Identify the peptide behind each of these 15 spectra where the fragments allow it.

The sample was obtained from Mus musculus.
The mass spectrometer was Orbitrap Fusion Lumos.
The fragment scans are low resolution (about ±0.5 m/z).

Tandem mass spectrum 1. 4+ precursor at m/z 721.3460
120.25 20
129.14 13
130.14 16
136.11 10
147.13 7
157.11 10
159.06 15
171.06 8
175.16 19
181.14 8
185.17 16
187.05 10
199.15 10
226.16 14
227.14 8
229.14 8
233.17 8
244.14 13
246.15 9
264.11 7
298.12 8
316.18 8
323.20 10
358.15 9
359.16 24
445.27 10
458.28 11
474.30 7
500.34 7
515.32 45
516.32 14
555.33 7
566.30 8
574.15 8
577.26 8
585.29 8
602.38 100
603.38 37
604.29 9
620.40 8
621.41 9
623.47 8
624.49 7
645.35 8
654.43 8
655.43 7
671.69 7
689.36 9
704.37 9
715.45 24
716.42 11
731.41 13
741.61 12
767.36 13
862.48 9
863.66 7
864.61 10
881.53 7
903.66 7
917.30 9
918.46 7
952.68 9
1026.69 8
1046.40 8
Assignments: y1 +R (175.16) | y2 +A (246.15) | y4 +VI (458.28) | y5 +G (515.32) | y6 +S (602.38) | y7 +I (715.45) | y8 +F (862.48) | y14²⁺ (741.61) | b2 +DK (244.14) | b4 +DD (474.30) | b6 +QE (731.41) | b7 +W (917.30) | b8 +E (1046.40) | y1-H2O (157.11) | y2-NH3 (229.14) | b2-H2O (226.16) | b3 or y3 (359.16) | immonium W (159.06) | y5 isotope (516.32) | y6 isotope (603.38) | y7 isotope (716.42)
Peptide call: DKDDQEWESTS(+79.97)PPKPTVFISGVIAR
Est. probability: 0.65
Also possible: DKDDQEWES(+79.97)TSPPKPTVFISGVIAR [0.15]; DKDDQEWEST(+79.97)SPPKPTVFISGVIAR [0.10]; DKDDQEWESTSPPKPT(+79.97)VFISGVIAR [0.05]
The site of the modification is ambiguous.

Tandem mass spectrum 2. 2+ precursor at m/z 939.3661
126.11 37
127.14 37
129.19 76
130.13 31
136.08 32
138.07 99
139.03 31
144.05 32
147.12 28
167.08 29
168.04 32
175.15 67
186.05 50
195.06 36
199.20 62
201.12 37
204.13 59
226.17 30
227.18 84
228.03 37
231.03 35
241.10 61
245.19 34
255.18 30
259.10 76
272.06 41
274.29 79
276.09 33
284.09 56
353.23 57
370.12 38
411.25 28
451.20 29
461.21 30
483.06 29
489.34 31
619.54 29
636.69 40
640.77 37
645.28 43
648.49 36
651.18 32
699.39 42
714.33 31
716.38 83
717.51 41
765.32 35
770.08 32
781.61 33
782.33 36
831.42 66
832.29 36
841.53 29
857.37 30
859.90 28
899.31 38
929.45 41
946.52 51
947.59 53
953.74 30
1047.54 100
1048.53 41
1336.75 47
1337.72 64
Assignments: no assignments
Peptide call: none found

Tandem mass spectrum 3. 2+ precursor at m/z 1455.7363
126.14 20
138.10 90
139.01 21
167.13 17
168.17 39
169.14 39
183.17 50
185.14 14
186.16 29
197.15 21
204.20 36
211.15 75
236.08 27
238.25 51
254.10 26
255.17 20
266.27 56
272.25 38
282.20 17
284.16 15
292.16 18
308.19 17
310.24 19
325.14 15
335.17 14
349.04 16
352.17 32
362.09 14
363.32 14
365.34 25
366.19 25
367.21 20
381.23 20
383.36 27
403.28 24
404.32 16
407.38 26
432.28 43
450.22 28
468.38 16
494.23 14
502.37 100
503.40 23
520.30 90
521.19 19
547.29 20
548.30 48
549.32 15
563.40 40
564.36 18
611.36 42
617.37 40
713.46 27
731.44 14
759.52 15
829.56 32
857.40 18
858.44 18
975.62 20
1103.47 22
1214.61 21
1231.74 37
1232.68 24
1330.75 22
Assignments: y2 +PR (272.25) | y3 +M (403.28) | y4 +V (502.37) | y5 +D (617.37) | y8 +QTE (975.62) | y9 +Q (1103.47) | y10 +Q (1231.74) | y11 +V (1330.75) | b2 +IP (211.15) | b3 +V (310.24) | b4 +P (407.38) | b5 +S (494.23) | b8 +S(+79.97)PV (857.40) | y10-NH3 (1214.61) | b6-H3PO4 (563.40) | b8-H3PO4 (759.52) | a2 (183.17) | a3 (282.20) | y4 isotope (503.40) | b6-H3PO4 isotope (564.36) | y10 isotope (1232.68)
Peptide call: IPVPSS(+79.97)PVPIATIDLVQQQTEDVMPR
Est. probability: 0.85
Also possible: IPVPS(+79.97)SPVPIATIDLVQQQTEDVMPR [0.05]
The site of the modification is ambiguous.
Explained intensity: 36% | Backbone bonds with an ion: 13 of 25

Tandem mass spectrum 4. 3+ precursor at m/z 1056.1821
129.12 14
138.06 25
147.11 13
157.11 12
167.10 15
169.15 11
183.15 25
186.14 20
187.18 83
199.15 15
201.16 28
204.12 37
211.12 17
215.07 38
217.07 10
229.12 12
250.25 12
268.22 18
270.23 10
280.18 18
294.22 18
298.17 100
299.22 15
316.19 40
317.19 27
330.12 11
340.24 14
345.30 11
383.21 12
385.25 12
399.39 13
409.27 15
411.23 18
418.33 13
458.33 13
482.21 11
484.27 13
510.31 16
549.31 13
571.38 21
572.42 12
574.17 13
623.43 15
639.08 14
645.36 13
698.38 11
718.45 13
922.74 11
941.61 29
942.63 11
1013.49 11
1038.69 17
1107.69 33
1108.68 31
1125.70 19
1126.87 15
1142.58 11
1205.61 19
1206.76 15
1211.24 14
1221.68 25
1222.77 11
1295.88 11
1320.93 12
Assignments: no assignments
Peptide call: no reliable match

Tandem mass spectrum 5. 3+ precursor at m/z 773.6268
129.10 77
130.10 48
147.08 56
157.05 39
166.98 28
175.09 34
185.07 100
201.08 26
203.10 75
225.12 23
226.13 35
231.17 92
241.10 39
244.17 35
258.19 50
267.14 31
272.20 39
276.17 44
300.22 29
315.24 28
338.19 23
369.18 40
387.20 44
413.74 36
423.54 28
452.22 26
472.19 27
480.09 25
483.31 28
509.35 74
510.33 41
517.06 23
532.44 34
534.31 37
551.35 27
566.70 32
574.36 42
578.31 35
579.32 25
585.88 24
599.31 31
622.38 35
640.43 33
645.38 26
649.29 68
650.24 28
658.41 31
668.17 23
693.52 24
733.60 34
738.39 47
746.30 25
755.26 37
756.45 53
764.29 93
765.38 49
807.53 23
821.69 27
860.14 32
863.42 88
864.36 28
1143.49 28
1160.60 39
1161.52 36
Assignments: y1 +K (147.08) | y2 +E (276.17) | y4 +EE (534.31) | y5 +D (649.29) | y6 +D (764.29) | y7 +V (863.42) | y9 +S(+79.97)L (1143.49) | y16³⁺ (668.17) | b2 +DD (231.17) | y1-H2O (129.10) | y6-H2O (746.30) | a2 (203.10) | y5 isotope (650.24) | y6 isotope (765.38) | y7 isotope (864.36)
Peptide call: DDSNEEENKDS(+79.97)LVDDEEEK
Est. probability: 0.75
Also possible: DDS(+79.97)NEEENKDSLVDDEEEK [0.20]
The site of the modification is ambiguous.

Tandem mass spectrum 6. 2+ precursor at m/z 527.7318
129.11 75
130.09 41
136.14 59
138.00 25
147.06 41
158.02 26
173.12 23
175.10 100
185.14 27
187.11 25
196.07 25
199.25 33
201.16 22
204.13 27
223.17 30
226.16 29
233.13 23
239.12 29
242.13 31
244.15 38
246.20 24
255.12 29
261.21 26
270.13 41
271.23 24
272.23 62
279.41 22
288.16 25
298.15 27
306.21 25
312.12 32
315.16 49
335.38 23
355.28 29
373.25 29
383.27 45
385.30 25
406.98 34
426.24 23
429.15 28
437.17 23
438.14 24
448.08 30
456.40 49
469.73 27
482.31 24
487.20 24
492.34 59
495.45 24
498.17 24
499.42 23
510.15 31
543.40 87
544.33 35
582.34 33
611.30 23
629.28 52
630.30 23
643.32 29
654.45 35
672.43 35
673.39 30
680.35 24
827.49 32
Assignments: y1 +R (175.10) | y2 +P (272.23) | y3 +L (385.30) | y4 +A (456.40) | y5 +S (543.40) | y6 +E (672.43) | y9²⁺ +SS(+79.97)A (499.42) | b3 +GSS(+79.97) (312.12) | b4 +A (383.27) | y8-H3PO4²⁺ (406.98) | y5 isotope (544.33)
Peptide call: GSS(+79.97)AESALPR
Est. probability: 0.50
Also possible: GS(+79.97)SAESALPR [0.45]
The site of the modification is ambiguous.

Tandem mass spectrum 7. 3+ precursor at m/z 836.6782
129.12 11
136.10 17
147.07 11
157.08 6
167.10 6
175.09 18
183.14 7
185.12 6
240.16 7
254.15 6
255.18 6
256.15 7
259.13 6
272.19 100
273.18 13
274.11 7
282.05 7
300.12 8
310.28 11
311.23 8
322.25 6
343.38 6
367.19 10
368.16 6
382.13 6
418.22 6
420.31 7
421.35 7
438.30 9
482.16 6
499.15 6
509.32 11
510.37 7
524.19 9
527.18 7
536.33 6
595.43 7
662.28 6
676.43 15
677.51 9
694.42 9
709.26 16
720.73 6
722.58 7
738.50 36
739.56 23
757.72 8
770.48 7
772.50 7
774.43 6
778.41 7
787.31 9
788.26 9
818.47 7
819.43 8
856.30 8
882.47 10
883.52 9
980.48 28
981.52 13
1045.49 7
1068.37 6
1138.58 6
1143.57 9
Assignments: no assignments
Peptide call: unassigned

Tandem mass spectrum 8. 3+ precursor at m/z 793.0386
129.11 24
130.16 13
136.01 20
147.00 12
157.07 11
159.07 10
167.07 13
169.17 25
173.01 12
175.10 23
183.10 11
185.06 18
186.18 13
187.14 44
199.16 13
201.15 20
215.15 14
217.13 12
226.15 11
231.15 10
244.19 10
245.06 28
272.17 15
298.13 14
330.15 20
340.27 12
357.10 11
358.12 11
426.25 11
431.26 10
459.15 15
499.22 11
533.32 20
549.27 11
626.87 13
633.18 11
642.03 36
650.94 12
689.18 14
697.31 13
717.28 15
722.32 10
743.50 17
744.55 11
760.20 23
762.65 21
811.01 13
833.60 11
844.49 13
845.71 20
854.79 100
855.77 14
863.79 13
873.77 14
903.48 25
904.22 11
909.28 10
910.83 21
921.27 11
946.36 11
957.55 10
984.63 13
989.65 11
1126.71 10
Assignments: y1 +R (175.10) | y5 (533.32) | y10²⁺ (549.27) | y16²⁺ (854.79) | y17²⁺ +P (903.48) | b2 +DV (215.15) | b3 +D (330.15) | b4 +E (459.15) | y2-H2O (244.19) | y15-H3PO4²⁺ (762.65) | a2 (187.14) | y13-H3PO4²⁺ or y12²⁺ (642.03)
Peptide call: DVDELPSLQPSVGS(+79.97)PSRPSSSR
Est. probability: 0.70
Also possible: DVDELPSLQPSVGSPS(+79.97)RPSSSR [0.20]
The site of the modification is ambiguous.

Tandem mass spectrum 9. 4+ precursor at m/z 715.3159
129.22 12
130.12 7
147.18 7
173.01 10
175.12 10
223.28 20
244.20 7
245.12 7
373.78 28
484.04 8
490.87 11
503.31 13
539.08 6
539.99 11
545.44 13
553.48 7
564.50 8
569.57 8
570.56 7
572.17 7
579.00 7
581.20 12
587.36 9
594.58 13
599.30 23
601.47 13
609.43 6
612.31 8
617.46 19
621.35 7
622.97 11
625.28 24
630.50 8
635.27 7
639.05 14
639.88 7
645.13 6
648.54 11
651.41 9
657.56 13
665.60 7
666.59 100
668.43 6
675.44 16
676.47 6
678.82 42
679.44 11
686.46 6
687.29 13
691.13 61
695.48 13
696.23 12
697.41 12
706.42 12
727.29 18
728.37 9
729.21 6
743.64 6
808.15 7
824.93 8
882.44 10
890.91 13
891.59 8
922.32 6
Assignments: y1 +R (175.12) | y4²⁺ +GGR (223.28) | y7²⁺ +GED (373.78) | y10²⁺ +GSD (503.31) | y12²⁺ +PA (587.36) | y13²⁺ +A (622.97) | y14²⁺ +E (687.29) | y19²⁺ (890.91) | y19³⁺ (594.58) | y21³⁺ +PR (678.82) | b2 +DG (173.01) | b3 +A (244.20) | b8 (922.32) | b14²⁺ (743.64) | b20³⁺ (666.59) | b7-H3PO4 (727.29) | b9-H3PO4²⁺ (490.87) | precursor-H3PO4⁴⁺ (691.13) | b7-H3PO4 isotope (728.37)
Peptide call: DGAERES(+79.97)PRPPAAAEAPAGSDGEDGGRR
Est. probability: 0.99
Explained intensity: 47% | Backbone bonds with an ion: 13 of 27

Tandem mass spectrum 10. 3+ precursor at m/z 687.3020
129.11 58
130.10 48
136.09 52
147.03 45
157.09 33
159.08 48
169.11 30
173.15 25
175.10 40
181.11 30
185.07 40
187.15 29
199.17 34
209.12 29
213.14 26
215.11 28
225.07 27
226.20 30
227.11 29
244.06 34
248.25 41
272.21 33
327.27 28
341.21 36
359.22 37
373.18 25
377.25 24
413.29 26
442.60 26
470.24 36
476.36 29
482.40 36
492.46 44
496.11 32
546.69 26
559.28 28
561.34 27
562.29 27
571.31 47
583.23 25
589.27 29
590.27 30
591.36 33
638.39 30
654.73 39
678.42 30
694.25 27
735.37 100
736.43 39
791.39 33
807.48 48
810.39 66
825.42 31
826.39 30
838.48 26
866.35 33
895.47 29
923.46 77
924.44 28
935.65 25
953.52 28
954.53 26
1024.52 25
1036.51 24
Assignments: y1 +K (147.03) | y2 +T (248.25) | y3 +E (377.25) | y4 +D (492.46) | y5 +V (591.36) | y6 +S (678.42) | y7 +G (735.37) | y8 +M (866.35) | y9 +S (953.52) | y10 +A (1024.52) | b6²⁺ (341.21) | b7 +E (810.39) | b8 +L (923.46) | b9 +L (1036.51) | b5-H2O (562.29) | b6-H3PO4 (583.23) | b8-H3PO4 (825.42) | b8-H3PO4²⁺ (413.29) | a8 (895.47) | precursor-H3PO4³⁺ (654.73) | y7 isotope (736.43) | b8 isotope (924.44)
Peptide call: STHS(+79.97)STELLASMGSVDETK
Est. probability: 0.30
Also possible: STHSS(+79.97)TELLASMGSVDETK [0.25]; ST(+79.97)HSSTELLASMGSVDETK [0.20]; S(+79.97)THSSTELLASMGSVDETK [0.20]
The site of the modification is ambiguous.

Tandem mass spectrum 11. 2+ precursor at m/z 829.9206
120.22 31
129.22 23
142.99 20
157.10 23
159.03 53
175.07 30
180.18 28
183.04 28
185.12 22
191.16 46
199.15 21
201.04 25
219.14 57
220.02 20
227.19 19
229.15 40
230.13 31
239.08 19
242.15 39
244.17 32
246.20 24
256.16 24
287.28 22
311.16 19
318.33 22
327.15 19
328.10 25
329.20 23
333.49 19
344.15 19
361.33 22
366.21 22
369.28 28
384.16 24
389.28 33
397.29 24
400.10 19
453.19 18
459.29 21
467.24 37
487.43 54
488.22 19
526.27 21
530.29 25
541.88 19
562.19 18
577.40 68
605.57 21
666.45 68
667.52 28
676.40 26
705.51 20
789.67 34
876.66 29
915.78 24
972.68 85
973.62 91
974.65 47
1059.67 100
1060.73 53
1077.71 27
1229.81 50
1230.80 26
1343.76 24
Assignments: y1 +R (175.07) | y2 +A (246.20) | y5 +SML (577.40) | y6 +V (676.40) | y7 +L (789.67) | b2 +FA (219.14) | b4 +LG (389.28) | y1-H2O (157.10) | y2-NH3 (229.15) | y10-H3PO4 (972.68) | y11-H3PO4 (1059.67) | y11-H3PO4²⁺ (530.29) | y13-H3PO4 (1229.81) | a2 (191.16) | a4 (361.33) | y11-H3PO4 isotope (1060.73) | y13-H3PO4 isotope (1230.80)
Peptide call: FALGLSGGS(+79.97)LVSMLAR
Est. probability: 0.55
Also possible: FALGLS(+79.97)GGSLVSMLAR [0.40]
The site of the modification is ambiguous.

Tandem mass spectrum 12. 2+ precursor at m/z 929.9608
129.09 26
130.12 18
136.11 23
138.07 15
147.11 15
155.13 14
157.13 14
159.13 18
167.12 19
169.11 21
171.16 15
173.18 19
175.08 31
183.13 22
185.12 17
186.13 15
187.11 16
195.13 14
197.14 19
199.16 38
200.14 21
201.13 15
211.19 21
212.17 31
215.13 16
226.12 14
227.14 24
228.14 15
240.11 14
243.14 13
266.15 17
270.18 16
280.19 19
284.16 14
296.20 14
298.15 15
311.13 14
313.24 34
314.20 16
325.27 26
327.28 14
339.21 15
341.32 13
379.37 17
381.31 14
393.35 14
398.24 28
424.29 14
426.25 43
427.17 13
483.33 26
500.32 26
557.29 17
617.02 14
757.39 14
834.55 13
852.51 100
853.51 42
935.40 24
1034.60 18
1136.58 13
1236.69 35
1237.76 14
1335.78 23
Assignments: y1 +R (175.08) | y4 +PPM (500.32) | y8 (852.51) | b2 +TP (199.16) | b3 +N (313.24) | b4 +I (426.25) | y1-H2O (157.13) | y4-NH3 (483.33) | y10-H3PO4 (1034.60) | y12-H3PO4 (1236.69) | y13-H3PO4 (1335.78) | b3-NH3 (296.20) | a2 (171.16) | a4 (398.24) | b4 isotope (427.17) | y8 isotope (853.51) | y12-H3PO4 isotope (1237.76)
Peptide call: TPNIVTTVT(+79.97)PPGTPPMR
Est. probability: 0.90
Explained intensity: 39% | Backbone bonds with an ion: 6 of 16

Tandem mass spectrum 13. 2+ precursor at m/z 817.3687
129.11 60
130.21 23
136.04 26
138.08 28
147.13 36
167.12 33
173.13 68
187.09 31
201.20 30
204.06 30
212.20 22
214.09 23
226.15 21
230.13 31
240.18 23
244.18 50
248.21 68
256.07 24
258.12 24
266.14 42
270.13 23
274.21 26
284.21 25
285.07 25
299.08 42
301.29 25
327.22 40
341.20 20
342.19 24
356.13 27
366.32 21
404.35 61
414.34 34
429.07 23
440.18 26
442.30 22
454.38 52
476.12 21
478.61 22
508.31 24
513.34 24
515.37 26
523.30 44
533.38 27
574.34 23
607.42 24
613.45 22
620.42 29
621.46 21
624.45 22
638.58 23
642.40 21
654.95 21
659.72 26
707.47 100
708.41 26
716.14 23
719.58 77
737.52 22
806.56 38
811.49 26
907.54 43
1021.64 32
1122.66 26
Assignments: y1 +K (147.13) | y2 +T (248.21) | y4 +GV (404.35) | y5 +E (533.38) | y6 +S (620.42) | y7 +S (707.47) | y8 +V (806.56) | y9 +T (907.54) | y9²⁺ (454.38) | y10 +N (1021.64) | y11 +T (1122.66) | b2 +SL (201.20) | b6 (613.45) | y1-H2O (129.11) | b3-H3PO4 (270.13) | b4-H3PO4 (327.22) | b5-H3PO4 (414.34) | a2 (173.13) | b6-H3PO4 or y5-H2O (515.37) | y7 isotope (708.41)
Peptide call: SLS(+79.97)GSTNTVSSEGVTK
Est. probability: 0.65
Also possible: SLSGS(+79.97)TNTVSSEGVTK [0.15]; S(+79.97)LSGSTNTVSSEGVTK [0.10]
The site of the modification is ambiguous.

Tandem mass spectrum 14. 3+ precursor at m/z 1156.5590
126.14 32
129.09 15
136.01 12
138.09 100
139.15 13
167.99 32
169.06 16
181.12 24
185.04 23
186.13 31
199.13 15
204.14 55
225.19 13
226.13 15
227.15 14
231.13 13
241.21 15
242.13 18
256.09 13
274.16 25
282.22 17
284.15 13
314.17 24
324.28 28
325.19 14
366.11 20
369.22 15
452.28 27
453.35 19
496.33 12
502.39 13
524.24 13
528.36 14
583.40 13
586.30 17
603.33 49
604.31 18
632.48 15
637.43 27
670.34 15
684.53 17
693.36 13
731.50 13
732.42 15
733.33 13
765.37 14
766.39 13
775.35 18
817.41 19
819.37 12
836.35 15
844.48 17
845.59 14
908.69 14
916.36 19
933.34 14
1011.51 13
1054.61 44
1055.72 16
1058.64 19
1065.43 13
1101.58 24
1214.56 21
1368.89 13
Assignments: no assignments
Peptide call: no peptide assigned

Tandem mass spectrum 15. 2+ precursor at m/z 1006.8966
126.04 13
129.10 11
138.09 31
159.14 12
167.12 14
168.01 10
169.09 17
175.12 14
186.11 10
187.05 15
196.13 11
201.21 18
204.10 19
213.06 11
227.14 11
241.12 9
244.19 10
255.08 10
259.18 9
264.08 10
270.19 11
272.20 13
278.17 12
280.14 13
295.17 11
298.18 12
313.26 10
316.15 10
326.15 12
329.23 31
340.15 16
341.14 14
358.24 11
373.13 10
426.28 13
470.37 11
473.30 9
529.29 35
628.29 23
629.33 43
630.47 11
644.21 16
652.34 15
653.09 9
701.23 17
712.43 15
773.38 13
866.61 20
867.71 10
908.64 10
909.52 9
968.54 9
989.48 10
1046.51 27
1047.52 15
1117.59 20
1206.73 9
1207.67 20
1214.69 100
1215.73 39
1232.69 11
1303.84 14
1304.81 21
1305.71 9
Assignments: y1 +R (175.12) | y5 (529.29) | y6 +D (644.21) | y7 +E (773.38) | b8 (701.23) | y9-H3PO4 (989.48) | y10-H3PO4 (1046.51) | y11-H3PO4 (1117.59) | y12-H3PO4 (1214.69) | a2 (187.05) | a3 (244.19) | a5 (358.24) | y2-NH3 or b3-NH3 (255.08) | b3 or y2 (272.20) | y3 or b4 (329.23) | y10-H3PO4 isotope (1047.52) | y12-H3PO4 isotope (1215.73)
Peptide call: VDGGGGEEPAGS(+79.97)FEDAEGPR
Est. probability: 0.99
Explained intensity: 38% | Backbone bonds with an ion: 5 of 19